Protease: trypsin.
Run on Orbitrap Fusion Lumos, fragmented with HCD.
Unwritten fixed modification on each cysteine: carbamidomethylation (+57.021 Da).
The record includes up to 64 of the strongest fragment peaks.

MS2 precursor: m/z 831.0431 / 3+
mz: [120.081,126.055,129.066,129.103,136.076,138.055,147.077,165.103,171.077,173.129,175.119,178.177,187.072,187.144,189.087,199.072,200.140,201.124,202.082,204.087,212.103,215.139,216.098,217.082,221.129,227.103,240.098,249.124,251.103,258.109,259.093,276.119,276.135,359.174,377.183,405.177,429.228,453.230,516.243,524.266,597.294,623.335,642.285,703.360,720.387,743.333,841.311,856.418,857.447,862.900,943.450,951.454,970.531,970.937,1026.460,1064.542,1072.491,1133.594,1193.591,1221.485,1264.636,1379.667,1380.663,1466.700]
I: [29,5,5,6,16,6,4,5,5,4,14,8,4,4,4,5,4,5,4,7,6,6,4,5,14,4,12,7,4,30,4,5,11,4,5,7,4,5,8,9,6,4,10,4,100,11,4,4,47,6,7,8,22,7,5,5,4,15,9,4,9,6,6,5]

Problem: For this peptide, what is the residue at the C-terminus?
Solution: R, that is, arginine.

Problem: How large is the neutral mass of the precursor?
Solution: With 1.00728 as the proton mass, (m/z − 1.00728) × 3 = 2490.107 Da.

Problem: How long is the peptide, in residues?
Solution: 22 residues.

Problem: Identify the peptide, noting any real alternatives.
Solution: SSTFQSEGSNSDMYLHPVAMFR
ID confidence: 99%

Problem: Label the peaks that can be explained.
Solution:
120.081  immonium F
136.076  immonium Y
147.077  a2
171.077  internal ST-H2O
175.119  y1
187.072  internal EG
189.087  internal ST
199.072  internal SE-H2O
202.082  internal SN
216.098  internal QS
217.082  internal SE
221.129  internal TF-CO
249.124  internal TF
258.109  b3-H2O
276.119  b3
276.135  internal FQ
359.174  internal TFQ-H2O
377.183  internal TFQ
405.177  b4-H2O
429.228  y7++
453.230  y3
524.266  y4
623.335  y5
703.360  y6-NH3
720.387  y6
857.447  y7
862.900  y15++
970.531  y8
970.937  y17++
1026.460  y18-NH3++
1133.594  y9
1264.636  y10
1379.667  y11
1380.663  y11 13C
1466.700  y12

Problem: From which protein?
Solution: Glutamine synthetase (Glul, P15105, Mus musculus), residues 65 to 86.

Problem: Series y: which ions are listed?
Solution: y1, y3, y4, y5, y6, y7, y8, y9, y10, y11, y12, y15 and y17.

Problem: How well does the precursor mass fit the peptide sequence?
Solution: Calculation gives m/z 831.0387, hence an error of +5.2 ppm.